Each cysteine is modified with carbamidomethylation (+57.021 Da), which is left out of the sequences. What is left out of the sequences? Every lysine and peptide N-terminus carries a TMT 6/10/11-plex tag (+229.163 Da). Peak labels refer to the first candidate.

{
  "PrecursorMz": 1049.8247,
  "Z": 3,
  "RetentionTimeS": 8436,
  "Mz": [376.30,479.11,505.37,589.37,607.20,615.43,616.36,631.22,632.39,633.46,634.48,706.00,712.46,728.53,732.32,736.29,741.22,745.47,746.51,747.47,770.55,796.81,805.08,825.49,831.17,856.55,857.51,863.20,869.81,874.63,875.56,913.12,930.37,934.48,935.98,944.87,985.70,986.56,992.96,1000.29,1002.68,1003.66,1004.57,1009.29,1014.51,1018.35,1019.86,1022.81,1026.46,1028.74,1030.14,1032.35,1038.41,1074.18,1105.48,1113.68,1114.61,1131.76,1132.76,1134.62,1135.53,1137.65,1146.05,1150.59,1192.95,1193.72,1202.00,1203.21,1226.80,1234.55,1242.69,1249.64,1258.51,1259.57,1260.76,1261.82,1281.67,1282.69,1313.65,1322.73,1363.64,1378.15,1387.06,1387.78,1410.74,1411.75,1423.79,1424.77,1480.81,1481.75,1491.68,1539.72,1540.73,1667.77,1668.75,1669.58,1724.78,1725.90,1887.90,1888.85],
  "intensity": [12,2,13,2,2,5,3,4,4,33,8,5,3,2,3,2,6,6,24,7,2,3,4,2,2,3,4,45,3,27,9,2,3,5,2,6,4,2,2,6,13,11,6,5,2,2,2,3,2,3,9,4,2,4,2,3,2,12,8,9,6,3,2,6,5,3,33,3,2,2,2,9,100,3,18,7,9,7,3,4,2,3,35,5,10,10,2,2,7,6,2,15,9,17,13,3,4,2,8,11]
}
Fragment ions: y(1) 376.30 | y(2) 505.37 | b(3) 632.39 | y(3) 633.46 | y(3)+i 634.48 | y(9)²⁺ 712.46 | y(4)-H2O 728.53 | y(10)²⁺ 741.22 | b(4) 745.47 | y(4) 746.51 | y(4)+i 747.47 | b(10)²⁺ 770.55 | y(11)²⁺ 805.08 | b(11)-H2O²⁺ 825.49 | b(12)²⁺ 863.20 | y(5) 874.63 | y(5)+i 875.56 | y(6) 1002.68 | y(7)-H2O 1113.68 | y(7)-H2O+i 1114.61 | y(7) 1131.76 | y(7)+i 1132.76 | b(7) 1150.59 | y(17)²⁺ or b(17)²⁺ 1202.00 | b(18)²⁺ or y(18)²⁺ 1258.51 | y(8) 1260.76 | y(8)+i 1261.82 | b(8) 1281.67 | b(8)+i 1282.69 | b(20)²⁺ 1387.06 | b(9) 1410.74 | b(9)+i 1411.75 | y(9) 1423.79 | y(9)+i 1424.77 | y(10) 1480.81 | y(10)+i 1481.75 | b(10) 1539.72 | b(10)+i 1540.73 | b(11) 1667.77 | b(11)+i 1668.75 | b(12) 1724.78 | b(12)+i 1725.90 | b(13) 1887.90 | b(13)+i 1888.85
Proposed peptide: CLELEEM(ox)MEEQGYEEQQIQEK, more likely than not, 65%; CLELEEMM(ox)EEQGYEEQQIQEK, less likely, 35%
Localization is not certain.
Measured neutral mass: 3146.452 Da

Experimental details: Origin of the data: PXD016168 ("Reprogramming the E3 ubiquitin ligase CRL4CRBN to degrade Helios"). The sample analysed here came from Homo sapiens. Sample details: run type: fraction series; strain: Jurkat; material: cells; health: T-cell acute lymphoblastic leukemia cell line; time: 4 hours; tmt channels: vehicle (DMSO) x3, ALV1 1 µM, ALV2 1 µM; fraction: 14. The protein sample was treated with trypsin for digestion. Precursors were fragmented using CID; instrument: Orbitrap Fusion Lumos. Fragment masses are of low resolution, good to about 0.5 m/z.